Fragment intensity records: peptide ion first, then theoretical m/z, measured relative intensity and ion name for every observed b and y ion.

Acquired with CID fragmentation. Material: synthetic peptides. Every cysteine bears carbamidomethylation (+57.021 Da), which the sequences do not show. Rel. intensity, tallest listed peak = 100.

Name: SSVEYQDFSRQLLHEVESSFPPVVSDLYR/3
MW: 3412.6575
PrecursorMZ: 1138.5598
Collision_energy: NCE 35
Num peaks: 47
451.27 3 y3
523.29 5 y9(2+)
653.33 4 y5
664.30 2 b11(2+)
752.39 3 y6
797.91 3 y14(2+)
809.33 2 b7
845.91 11 b14(2+)
851.46 2 y7
862.43 1 y15(2+)
910.43 30 b15(2+)
930.96 5 y16(2+)
948.51 9 y8
959.97 35 b16(2+)
987.50 2 y17(2+)
1024.49 37 b17(2+)
1043.43 2 b9
1044.04 1 y18(2+)
1045.57 100 y9
1068.01 19 b18(2+)
1108.07 2 y19(2+)
1111.52 18 b19(2+)
1185.06 31 b20(2+)
1186.12 7 y20(2+)
1192.64 17 y10
1199.53 2 b10
1229.64 2 y21(2+)
1233.58 7 b21(2+)
1279.67 11 y11
1282.11 2 b22(2+)
1303.17 6 y22(2+)
1327.59 3 b11
1331.64 5 b23(2+)
1360.69 3 y23(2+)
1366.70 14 y12
1381.18 3 b24(2+)
1424.72 3 y24(2+)
1440.68 6 b12
1482.21 6 b26(2+)
1495.74 13 y13
1506.25 1 y25(2+)
1538.75 2 b27(2+)
1553.76 16 b13
1594.81 7 y14
1620.28 2 b28(2+)
1690.82 2 b14
1723.85 4 y15

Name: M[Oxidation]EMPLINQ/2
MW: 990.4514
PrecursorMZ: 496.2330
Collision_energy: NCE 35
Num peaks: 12
147.08 3 y1
261.12 65 y2
277.09 10 b2
374.20 7 y3
408.13 13 b3
487.29 42 y4
584.34 18 y5
618.26 8 b5
715.38 2 y6
731.35 100 b6
844.42 4 y7
845.39 9 b7

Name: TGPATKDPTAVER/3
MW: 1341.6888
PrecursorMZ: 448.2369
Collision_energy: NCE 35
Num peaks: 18
159.08 12 b2
304.16 25 y2
327.17 25 b4
336.69 87 y6(2+)
403.23 50 y3
428.21 25 b5
435.22 75 b9(2+)
458.25 25 y8(2+)
470.74 25 b10(2+)
474.27 87 y4
508.77 37 y9(2+)
544.29 50 y10(2+)
575.31 12 y5
584.80 50 b12(2+)
592.82 100 y11(2+)
621.33 25 y12(2+)
671.34 37 b7
672.37 25 y6

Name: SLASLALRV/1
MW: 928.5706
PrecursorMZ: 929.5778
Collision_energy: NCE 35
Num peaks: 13
272.16 4 b3
274.19 1 y2
359.19 4 b4
387.27 4 y3
458.31 5 y4
472.28 8 b5
543.31 15 b6
571.39 8 y5
656.40 6 b7
658.42 7 y6
729.46 6 y7
812.50 100 b8
842.55 3 y8

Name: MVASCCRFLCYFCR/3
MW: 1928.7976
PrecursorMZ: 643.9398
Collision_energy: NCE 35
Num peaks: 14
231.12 4 b2
302.15 2 b3
459.70 8 y6(2+)
482.22 2 y3
506.71 2 b8(2+)
549.22 3 b5
563.25 4 b9(2+)
611.29 5 y8(2+)
691.30 4 y9(2+)
771.32 6 y10(2+)
805.31 6 y5
814.83 19 y11(2+)
850.35 100 y12(2+)
899.89 11 y13(2+)

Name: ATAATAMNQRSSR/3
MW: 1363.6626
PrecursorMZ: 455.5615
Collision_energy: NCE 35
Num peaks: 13
173.09 8 b2
244.13 2 b3
315.17 4 b4
374.20 2 y6(2+)
416.21 2 b5
439.72 9 y7(2+)
475.24 9 y8(2+)
487.25 1 b6
525.76 20 y9(2+)
552.27 3 b11(2+)
561.28 17 y10(2+)
596.80 100 y11(2+)
647.32 2 y12(2+)

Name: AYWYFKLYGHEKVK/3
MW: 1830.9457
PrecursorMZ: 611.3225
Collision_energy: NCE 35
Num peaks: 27
235.11 6 b2
320.69 1 y5(2+)
349.20 1 y6(2+)
374.28 1 y3
421.19 6 b3
430.73 4 y7(2+)
487.28 4 y8(2+)
503.32 5 y4
551.32 7 y9(2+)
568.28 1 b8(2+)
584.25 6 b4
596.79 4 b9(2+)
624.86 13 y10(2+)
640.38 2 y5
665.32 2 b10(2+)
697.40 18 y6
706.39 37 y11(2+)
729.85 4 b11(2+)
731.32 4 b5
793.89 2 b12(2+)
799.43 100 y12(2+)
843.43 14 b13(2+)
859.41 1 b6
860.46 5 y7
880.96 7 y13(2+)
972.50 2 b7
973.55 5 y8

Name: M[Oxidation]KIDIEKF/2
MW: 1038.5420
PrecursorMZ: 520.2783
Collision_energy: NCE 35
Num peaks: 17
166.09 10 y1
276.14 17 b2
294.18 29 y2
373.69 20 b6(2+)
382.71 1 y6(2+)
389.22 20 b3
423.22 14 y3
437.74 23 b7(2+)
446.76 33 y7(2+)
504.25 36 b4
536.31 25 y4
617.33 29 b5
651.33 30 y5
746.38 100 b6
764.42 40 y6
874.47 21 b7
892.51 3 y7

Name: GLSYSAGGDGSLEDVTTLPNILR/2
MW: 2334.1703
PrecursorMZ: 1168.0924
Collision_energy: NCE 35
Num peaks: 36
401.29 8 y3
508.24 2 b5
515.33 2 y4
579.28 2 b6
612.38 100 y5
725.47 28 y6
764.42 2 y14(2+)
808.35 7 b9
826.51 15 y7
865.37 1 b10
914.48 4 y18(2+)
927.56 33 y8
952.40 3 b11
957.99 6 y19(2+)
1026.63 10 y9
1039.52 6 y20(2+)
1065.48 5 b12
1083.04 18 y21(2+)
1139.58 1 y22(2+)
1141.66 22 y10
1194.53 6 b13
1270.70 20 y11
1309.55 7 b14
1383.78 15 y12
1408.62 11 b15
1470.82 6 y13
1509.67 8 b16
1527.84 20 y14
1610.72 16 b17
1642.86 7 y15
1699.89 7 y16
1723.80 45 b18
1756.91 23 y17
1827.94 7 y18
1914.98 4 y19
1934.90 2 b20

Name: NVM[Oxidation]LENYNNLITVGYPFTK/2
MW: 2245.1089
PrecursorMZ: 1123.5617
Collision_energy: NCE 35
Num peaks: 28
361.15 2 b3
395.23 1 y3
474.24 5 b4
492.28 40 y4
603.28 4 b5
655.34 9 y5
712.37 100 y6
717.32 3 b6
811.43 17 y7
880.39 6 b7
912.48 60 y8
994.43 3 b8
1017.01 6 y17(2+)
1025.57 16 y9
1108.47 3 b9
1138.65 5 y10
1221.56 8 b10
1252.69 7 y11
1334.64 21 b11
1366.74 14 y12
1435.69 4 b12
1529.80 6 y13
1534.76 25 b13
1591.78 4 b14
1643.84 8 y14
1754.84 10 b15
1772.89 4 y15
1885.97 2 y16

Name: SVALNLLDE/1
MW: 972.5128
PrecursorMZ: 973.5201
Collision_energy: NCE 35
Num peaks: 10
371.23 1 b4
376.17 4 y3
485.27 12 b5
489.26 7 y4
598.36 44 b6
603.30 19 y5
711.44 37 b7
716.38 24 y6
787.42 39 y7
826.47 100 b8

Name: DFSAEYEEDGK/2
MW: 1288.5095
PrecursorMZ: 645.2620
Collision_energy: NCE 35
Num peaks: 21
204.13 3 y2
263.10 23 b2
319.16 12 y3
350.13 13 b3
370.66 3 y6(2+)
421.17 6 b4
435.18 2 y7(2+)
448.20 16 y4
514.21 21 y9(2+)
550.21 30 b5
577.25 26 y5
587.75 24 y10(2+)
713.28 14 b6
740.31 66 y6
842.32 10 b7
869.35 51 y7
940.39 44 y8
971.36 11 b8
1027.42 100 y9
1086.39 8 b9
1143.41 5 b10

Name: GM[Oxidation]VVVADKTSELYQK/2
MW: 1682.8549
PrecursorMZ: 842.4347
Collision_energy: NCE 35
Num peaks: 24
304.13 15 b3
438.23 23 y3
502.27 8 b5
551.32 15 y4
573.31 8 b6
623.82 15 b12(2+)
641.34 15 y11(2+)
688.33 15 b7
690.87 23 y12(2+)
740.41 31 y13(2+)
767.39 31 y6
769.38 100 b14(2+)
813.92 31 y14(2+)
816.43 23 b8
868.44 23 y7
996.54 38 y8
1111.56 31 y9
1133.55 15 b11
1182.60 54 y10
1246.63 15 b12
1281.67 38 y11
1380.74 8 y12
1409.70 15 b13
1537.76 8 b14